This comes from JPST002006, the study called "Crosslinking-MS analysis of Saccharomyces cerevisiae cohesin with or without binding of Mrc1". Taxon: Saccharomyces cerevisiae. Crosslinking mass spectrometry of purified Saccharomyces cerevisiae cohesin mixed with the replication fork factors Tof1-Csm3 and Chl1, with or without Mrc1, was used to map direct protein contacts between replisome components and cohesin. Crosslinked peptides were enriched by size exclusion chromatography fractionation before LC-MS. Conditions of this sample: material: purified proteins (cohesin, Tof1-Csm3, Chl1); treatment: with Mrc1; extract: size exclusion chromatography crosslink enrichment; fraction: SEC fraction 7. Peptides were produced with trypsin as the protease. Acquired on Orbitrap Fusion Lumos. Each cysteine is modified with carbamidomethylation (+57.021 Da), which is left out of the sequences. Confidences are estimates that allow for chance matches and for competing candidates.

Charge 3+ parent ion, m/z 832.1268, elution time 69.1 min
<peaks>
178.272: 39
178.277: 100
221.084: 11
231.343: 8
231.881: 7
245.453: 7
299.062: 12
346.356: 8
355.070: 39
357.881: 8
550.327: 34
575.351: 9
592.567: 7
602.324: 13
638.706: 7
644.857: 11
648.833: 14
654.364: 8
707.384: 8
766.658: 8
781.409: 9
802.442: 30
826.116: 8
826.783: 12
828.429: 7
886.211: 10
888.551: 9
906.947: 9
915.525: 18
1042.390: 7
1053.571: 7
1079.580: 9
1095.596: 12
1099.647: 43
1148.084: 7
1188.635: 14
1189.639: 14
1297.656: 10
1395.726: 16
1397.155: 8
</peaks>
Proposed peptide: SPNAGLHETLIYVPNSLLISISR
Estimated probability: 60%
Next best: another sequence or form (40%)
Precursor neutral mass: 2493.359 Da
Peaks accounted for:
* 550.327 = y10^2+
* 575.351 = y5
* 648.833 = b12^2+
* 826.116 = parent-18^3+
* 888.551 = y8
* 1099.647 = y10
* 1395.726 = b13